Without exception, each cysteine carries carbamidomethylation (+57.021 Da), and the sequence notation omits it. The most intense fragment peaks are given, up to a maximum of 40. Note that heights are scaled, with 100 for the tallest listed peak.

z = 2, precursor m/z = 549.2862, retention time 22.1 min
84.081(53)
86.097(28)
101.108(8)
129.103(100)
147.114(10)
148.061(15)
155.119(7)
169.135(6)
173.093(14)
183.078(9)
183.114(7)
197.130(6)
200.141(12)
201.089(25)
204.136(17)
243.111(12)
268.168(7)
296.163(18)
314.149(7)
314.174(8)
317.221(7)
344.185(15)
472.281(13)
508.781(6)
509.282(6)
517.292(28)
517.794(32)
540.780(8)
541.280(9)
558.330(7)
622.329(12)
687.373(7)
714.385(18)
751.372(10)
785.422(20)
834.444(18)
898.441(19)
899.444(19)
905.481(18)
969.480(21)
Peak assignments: 84.081 (K-NH3 immonium); 86.097 (L/I immonium); 101.108 (a1); 129.103 (y1-H2O); 147.114 (y1); 183.114 (b2-NH3); 200.141 (b2); 204.136 (y2); 317.221 (y3); 517.292 (precursor-CH4SO++); 517.794 (precursor-CH4SO++ iso1); 540.780 (precursor-NH3++); 541.280 (precursor-NH3++ iso1); 558.330 (y6-CH4SO); 622.329 (y6); 687.373 (y7-CH4SO); 751.372 (y7); 834.444 (y8-CH4SO); 898.441 (y8); 899.444 (y8 iso1); 905.481 (y9-CH4SO); 969.480 (y9)
Proposed peptide: KAFEASM(ox)LGK
Probability correct: 0.99
Molecular formula: C48H80N12O15S
Error: -0.8 ppm
Bonds covered: 7 of 9
Precursor neutral mass: 1096.558 Da
Residues the ladder does not order: A5-M7

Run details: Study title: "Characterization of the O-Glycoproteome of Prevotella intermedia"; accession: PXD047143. The sample analysed here came from Prevotella intermedia ATCC 25611 = DSM 20706. Recorded for this sample: strain: ATCC 25611. The peptides result from digestion with trypsin. Acquisition details: instrument Orbitrap Fusion Lumos, fragmentation HCD.